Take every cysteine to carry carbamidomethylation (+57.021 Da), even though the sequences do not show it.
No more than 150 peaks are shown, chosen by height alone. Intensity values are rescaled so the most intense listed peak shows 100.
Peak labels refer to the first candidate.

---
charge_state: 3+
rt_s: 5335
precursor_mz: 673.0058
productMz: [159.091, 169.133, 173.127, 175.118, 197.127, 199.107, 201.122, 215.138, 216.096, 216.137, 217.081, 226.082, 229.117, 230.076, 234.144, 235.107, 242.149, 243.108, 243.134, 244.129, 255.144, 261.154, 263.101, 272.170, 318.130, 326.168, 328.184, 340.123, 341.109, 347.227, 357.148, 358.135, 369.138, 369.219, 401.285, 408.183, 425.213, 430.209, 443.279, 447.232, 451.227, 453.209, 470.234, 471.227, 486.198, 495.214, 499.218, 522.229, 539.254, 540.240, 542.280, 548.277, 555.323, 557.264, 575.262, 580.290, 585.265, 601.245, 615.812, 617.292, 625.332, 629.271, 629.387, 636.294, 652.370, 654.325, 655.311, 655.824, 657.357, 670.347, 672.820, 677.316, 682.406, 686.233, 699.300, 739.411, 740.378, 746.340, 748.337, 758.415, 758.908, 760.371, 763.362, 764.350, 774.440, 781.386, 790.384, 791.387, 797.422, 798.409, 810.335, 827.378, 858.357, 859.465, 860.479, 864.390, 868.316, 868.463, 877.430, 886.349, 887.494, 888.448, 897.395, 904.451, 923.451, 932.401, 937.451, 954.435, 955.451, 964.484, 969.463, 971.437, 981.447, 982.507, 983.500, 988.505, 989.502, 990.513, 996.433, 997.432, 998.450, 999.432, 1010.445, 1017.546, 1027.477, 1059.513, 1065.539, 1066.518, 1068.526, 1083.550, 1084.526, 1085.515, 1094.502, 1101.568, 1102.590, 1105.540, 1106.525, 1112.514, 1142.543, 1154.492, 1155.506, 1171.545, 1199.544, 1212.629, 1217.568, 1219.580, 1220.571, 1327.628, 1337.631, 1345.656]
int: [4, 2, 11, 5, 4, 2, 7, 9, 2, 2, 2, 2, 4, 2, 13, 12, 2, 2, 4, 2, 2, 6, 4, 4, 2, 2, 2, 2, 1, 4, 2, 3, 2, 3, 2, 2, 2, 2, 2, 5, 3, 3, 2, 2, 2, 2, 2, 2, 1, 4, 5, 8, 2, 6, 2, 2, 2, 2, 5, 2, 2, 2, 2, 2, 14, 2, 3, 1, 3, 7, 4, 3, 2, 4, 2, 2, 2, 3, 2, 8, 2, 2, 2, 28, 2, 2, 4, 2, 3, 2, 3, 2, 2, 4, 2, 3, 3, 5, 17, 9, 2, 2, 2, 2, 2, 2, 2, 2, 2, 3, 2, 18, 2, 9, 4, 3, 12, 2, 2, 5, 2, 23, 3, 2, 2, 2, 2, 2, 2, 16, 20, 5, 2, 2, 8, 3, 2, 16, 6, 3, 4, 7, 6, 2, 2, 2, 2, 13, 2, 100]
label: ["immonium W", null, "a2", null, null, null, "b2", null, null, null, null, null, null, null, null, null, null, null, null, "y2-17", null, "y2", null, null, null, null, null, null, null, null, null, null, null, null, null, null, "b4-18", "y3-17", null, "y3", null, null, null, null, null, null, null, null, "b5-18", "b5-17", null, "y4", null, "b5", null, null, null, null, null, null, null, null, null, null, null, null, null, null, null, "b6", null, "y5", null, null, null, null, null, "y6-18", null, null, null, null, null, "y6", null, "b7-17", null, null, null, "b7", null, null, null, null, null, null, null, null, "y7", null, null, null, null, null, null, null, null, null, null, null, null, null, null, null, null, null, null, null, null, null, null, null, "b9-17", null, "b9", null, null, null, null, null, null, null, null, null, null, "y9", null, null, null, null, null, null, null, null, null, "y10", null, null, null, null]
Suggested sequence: SIQNNIQNDLLSETWNK (0.99)
Elemental formula: C86H137N25O31
Theoretical neutral mass: 2015.9912 Da
Precursor error: +2.1 ppm
Matched intensity: 18%
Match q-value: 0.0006
From protein: Calponin-homology (CH) domain-containing protein (g.31663, A0A1B6FQG1)
Residues: 254-270
Stretches of unproven order: S1-I2, Q3-N5, N16-K17

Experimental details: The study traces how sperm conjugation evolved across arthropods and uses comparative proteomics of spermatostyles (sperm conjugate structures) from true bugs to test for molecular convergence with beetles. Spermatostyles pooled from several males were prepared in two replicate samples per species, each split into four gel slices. Recorded for this sample: organism: Cuerna striata; material: spermatostyles (pooled from several males); extract: SDS-PAGE gel slice, in-gel tryptic digest; fraction: gel slice 2. Peptides were produced with trypsin as the protease. Spectrometer: Orbitrap Fusion Lumos.